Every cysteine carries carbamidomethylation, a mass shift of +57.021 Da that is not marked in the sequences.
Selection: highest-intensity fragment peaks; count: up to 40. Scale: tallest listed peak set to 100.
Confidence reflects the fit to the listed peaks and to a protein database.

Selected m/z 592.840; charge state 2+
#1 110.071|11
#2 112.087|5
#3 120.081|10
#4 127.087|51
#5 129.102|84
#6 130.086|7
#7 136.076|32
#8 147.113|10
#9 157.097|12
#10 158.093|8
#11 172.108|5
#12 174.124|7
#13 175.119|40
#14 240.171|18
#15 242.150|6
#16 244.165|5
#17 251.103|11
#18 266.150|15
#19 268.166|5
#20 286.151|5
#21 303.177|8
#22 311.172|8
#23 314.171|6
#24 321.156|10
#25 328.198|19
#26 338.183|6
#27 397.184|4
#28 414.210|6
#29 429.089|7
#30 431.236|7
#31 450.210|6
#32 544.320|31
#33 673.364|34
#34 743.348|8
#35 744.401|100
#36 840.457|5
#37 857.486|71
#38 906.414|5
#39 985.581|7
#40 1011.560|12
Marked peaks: 112.087 [immonium R-NH3] | 158.093 [y1-NH3+] | 172.108 [a2+] | 175.119 [y1+] | 242.150 [LQ internal] | 286.151 [y2-NH3+] | 303.177 [y2+] | 311.172 [b3-NH3+] | 314.171 [LAE internal] | 328.198 [b3+] | 414.210 [y3-NH3+] | 431.236 [y3+] | 544.320 [y4+] | 673.364 [y5+] | 744.401 [y6+] | 840.457 [y7-NH3+] | 857.486 [y7+] | 985.581 [y8+]
Peptide call: (carb)-GVKLAELQQR - 0.98
Chemical formula: C50H89N17O16
Theoretical neutral mass: 1183.6673 Da
Share of listed intensity explained: 53%
Cleavages seen: 8 of 9
Protein match: Vesicle-associated membrane protein 5 (VAMP5, O95183)
Observed mass: 1183.665 Da
Stretches of unproven order: G1-V2

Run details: Derived from Homo sapiens. enzyme=trypsin. MS/MS fragmentation: HCD.